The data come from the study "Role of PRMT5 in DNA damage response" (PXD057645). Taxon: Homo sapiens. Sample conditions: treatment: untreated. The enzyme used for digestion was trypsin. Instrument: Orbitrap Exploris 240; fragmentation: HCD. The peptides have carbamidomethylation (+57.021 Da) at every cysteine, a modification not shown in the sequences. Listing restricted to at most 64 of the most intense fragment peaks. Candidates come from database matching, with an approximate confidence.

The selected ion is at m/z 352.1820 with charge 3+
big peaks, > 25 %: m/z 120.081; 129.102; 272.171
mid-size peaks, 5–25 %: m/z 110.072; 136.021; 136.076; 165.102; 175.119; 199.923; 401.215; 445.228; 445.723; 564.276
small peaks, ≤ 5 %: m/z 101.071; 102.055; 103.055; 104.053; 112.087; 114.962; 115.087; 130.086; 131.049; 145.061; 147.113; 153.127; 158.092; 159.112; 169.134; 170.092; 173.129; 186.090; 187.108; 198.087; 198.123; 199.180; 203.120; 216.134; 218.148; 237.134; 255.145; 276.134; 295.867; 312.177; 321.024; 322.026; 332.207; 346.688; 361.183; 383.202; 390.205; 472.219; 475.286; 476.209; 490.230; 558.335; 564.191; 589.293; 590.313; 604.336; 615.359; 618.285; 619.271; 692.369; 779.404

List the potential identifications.
FQSKYEPR
Confidence: firm

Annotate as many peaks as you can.
  101.071 imm(Q)
  102.055 imm(E)
  112.087 imm(R-NH3)
  120.081 imm(F)
  136.076 imm(Y)
  158.092 y1-NH3
  175.119 y1
  198.123 int SK-H2O
  216.134 int SK
  255.145 y2-NH3
  272.171 y2
  276.134 b2
  346.688 y5 2+
  383.202 y3-H2O
  390.205 y6 2+
  401.215 y3
  445.228 y7-H2O 2+
  445.723 y7-NH3 2+
  564.276 y4
  692.369 y5
  779.404 y6

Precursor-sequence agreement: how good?
The calculated m/z is 352.1821, so the error is -0.2 ppm.

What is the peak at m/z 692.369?
m/z 692.369 corresponds to y5, i.e. the last 5 residues (KYEPR), charge 1+.